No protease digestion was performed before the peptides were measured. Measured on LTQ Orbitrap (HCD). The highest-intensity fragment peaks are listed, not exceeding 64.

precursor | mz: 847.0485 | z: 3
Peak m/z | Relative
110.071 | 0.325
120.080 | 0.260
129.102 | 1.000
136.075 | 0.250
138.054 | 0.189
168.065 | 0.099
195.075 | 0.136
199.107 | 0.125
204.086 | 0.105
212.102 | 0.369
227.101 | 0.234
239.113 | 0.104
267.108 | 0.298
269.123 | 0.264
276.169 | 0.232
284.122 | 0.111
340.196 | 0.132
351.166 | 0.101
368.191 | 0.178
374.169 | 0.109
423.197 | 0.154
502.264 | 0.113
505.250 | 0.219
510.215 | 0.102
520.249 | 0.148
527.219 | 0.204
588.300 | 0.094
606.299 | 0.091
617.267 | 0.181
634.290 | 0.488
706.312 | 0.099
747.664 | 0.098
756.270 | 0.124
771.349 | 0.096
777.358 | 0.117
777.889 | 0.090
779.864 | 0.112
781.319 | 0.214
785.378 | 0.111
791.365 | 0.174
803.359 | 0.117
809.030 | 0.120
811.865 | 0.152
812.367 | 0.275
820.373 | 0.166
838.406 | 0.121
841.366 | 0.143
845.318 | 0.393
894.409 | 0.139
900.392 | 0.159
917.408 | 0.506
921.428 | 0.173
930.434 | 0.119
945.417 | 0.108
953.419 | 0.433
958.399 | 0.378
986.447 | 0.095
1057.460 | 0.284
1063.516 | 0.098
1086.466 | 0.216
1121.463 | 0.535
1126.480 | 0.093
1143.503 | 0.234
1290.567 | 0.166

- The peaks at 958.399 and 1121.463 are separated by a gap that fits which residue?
  Gap of 163.064 observed, consistent with residue mass 163.063 for tyrosine (Y).

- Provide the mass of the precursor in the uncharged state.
  2538.124 Da [(m/z − 1.00728) × 3].

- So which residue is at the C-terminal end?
  Residue: alanine (A).

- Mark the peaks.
  110.07 = immonium H, 120.08 = immonium F, 136.08 = immonium Y, 195.08 = b2-NH3, 199.11 = internal EP-CO, 212.10 = b2, 227.10 = internal EP, 239.11 = internal HE-CO, 267.11 = internal HE, 269.12 = b3, 276.17 = internal FK, 284.12 = internal EPG, 340.20 = a4, 351.17 = b4-NH3, 368.19 = b4, 374.17 = internal PEF, 423.20 = internal GVHE, 502.26 = internal PEFK, 505.25 = b5, 510.22 = internal PGEPE, 520.25 = internal PGVHE, 527.22 = y5, 606.30 = a6, 617.27 = b6-NH3, 634.29 = b6, 779.86 = y14-CH4SO++, 781.32 = y8-CH4SO, 791.37 = b14++, 809.03 = y22+++, 811.87 = y14++, 812.37 = y14++ iso1, 841.37 = precursor-NH3+++, 845.32 = y8, 917.41 = b9, 921.43 = y17-CH4SO++, 953.42 = y17++, 958.40 = y9, 1057.46 = y10-CH4SO, 1086.47 = y19++, 1121.46 = y10, 1126.48 = b11-NH3, 1143.50 = b11, 1290.57 = b12

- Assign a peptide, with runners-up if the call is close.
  {"NPGVHEPGEPEFKYIGNM[Oxidation]HGNEA": 0.99}